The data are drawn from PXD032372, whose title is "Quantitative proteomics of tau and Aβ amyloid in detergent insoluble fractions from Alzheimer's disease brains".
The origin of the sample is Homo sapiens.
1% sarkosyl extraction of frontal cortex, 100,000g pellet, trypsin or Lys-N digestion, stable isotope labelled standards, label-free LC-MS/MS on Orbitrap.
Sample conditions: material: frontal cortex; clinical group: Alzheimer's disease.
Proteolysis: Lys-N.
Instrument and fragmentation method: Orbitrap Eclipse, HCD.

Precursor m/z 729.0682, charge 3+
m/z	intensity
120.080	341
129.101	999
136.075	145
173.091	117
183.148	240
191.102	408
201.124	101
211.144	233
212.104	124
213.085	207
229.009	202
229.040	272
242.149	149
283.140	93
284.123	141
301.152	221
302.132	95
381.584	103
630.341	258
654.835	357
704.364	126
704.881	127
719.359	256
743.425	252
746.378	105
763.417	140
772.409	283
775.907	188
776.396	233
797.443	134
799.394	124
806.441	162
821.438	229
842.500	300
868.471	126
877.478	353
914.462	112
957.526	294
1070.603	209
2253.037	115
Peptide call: KISDSVLVDIKDTEPLIQTA
Confidence in the match: probable, 90%
Alternatives: none close
Precursor error: -2.8 ppm
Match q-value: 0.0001
Source protein: T-complex protein 1 subunit epsilon (CCT5, P48643)
Protein positions: 150-169
Observed mass: 2184.183 Da
Stretches of unproven order: K1-V6, K11-E14, P15-L16, I17-Q18, T19-A20
Peak identities:
y2-H2O	173.091
y2	191.102
y3-H2O	301.152
y3-NH3	302.132
b6	630.341
b7	743.425
b14++	772.409
b8	842.500
b16-H2O++	868.471
b16++	877.478
b9	957.526
b10	1070.603